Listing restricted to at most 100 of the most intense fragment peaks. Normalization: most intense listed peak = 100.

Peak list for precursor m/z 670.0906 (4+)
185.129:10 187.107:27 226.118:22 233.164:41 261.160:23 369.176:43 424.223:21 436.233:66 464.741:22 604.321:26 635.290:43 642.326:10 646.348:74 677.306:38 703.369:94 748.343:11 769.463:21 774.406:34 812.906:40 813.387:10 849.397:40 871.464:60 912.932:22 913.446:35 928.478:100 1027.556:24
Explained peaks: 646.348 is y6; 703.369 is y7 +G; 774.406 is y8 +A; 871.464 is y9 +P; 436.233 is y9²⁺; 928.478 is y10 +G; 464.741 is y10²⁺; 1027.556 is y11 +V; 261.160 is b2 +FI; 424.223 is b3 +Y; 233.164 is a2; 226.118 is internal-GPA; 369.176 is internal-GPVD
Likeliest peptide: FIYYVGPVDPVGDEVVGPAGPTTATR, 0.90
Modified residues: none | Molecular formula: C123H185N29O38 | Theoretical neutral mass: 2676.3435 Da | Precursor error: -3.8 ppm | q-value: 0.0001 | Protein match: Fumarate hydratase class I (PP_0897, Q88PF3) | Residues: 371-396 | Organism: Pseudomonas putida | Neutral mass: 2676.333 Da | Order not fixed by the main ion series: F1-I2, Y4-V15, P21-R26

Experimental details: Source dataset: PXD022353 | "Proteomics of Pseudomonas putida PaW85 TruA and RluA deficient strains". The biological material was derived from Pseudomonas putida KT2440. Cells grown in M9 glucose + casamino acids to mid-log (OD580 ~1.0); whole-cell proteome trypsin digested; label-free LC-MS/MS on Agilent 1200 nanoLC with LTQ Orbitrap XL; MaxQuant/Perseus quantification. Sample details: strain: PaW85 (KT2440 isogenic); material: whole cells; genotype: rluA deletion; medium: M9 glucose + casamino acids; time: mid-log phase. Digest: trypsin. Acquired on LTQ Orbitrap XL.